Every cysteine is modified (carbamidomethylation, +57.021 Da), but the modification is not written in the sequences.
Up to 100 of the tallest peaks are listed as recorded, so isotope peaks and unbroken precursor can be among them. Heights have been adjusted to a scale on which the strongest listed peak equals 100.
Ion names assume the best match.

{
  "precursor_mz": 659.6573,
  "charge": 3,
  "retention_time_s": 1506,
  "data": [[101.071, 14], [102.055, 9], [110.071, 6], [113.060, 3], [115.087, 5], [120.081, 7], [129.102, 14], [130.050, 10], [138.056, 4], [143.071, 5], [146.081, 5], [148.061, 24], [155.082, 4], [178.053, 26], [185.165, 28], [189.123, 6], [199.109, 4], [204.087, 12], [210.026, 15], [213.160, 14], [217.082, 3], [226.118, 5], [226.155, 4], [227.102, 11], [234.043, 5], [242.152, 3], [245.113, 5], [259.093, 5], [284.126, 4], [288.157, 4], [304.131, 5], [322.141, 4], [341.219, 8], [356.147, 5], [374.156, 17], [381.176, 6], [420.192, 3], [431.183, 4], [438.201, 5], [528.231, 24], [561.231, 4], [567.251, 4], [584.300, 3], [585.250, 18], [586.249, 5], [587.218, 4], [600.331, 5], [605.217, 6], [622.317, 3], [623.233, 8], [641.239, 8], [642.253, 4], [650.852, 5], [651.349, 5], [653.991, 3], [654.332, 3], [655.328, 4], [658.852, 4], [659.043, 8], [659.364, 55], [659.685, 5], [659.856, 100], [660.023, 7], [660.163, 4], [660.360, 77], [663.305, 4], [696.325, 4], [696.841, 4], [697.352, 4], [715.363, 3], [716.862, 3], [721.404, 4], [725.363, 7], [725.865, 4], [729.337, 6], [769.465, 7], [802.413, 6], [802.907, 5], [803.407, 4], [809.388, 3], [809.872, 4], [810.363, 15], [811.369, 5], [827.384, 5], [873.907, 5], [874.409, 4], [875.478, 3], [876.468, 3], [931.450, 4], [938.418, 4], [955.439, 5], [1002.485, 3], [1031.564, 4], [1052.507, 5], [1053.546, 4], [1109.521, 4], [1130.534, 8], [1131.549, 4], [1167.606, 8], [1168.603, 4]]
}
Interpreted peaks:
ion	m/z
immonium Q	101.071
immonium E	102.055
y1-H2O	130.050
y1	148.061
a2	185.165
b2	213.160
y2-H2O	259.093
int. GPE	284.126
b3	341.219
y3-H2O	356.147
y3	374.156
int. PGPE	381.176
y4	431.183
y5	528.231
y6-H2O	567.251
b11^2+	584.300
y6	585.250
y6 isotope	586.249
b14-NH3^2+	716.862
b14^2+	725.363
b14^2+ isotope	725.865
b7	729.337
b16^2+	802.413
y16-H2O^2+	809.872
y8	810.363
y8 isotope	811.369
y17-H2O^2+	873.907
y17-H2O^2+ isotope	874.409
b10	1053.546
b11	1167.606
b11 isotope	1168.603
Matches:
1. VIQGCGNPKVNPQGPGPEE: 99%
Modified residues: only the fixed ones
Elemental formula: C83H133N25O29S
Precursor error: +4.0 ppm
Cleavages seen: 10 of 18
Organism: Homo sapiens
Neutral mass: 1975.950 Da

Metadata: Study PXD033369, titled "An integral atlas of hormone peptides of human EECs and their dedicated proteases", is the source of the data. Organism(s): Homo sapiens. Experimental condition: genotype: wild type. Was there a digestion step? No, the peptides were measured without protease treatment. Acquisition was done on Orbitrap Exploris 480.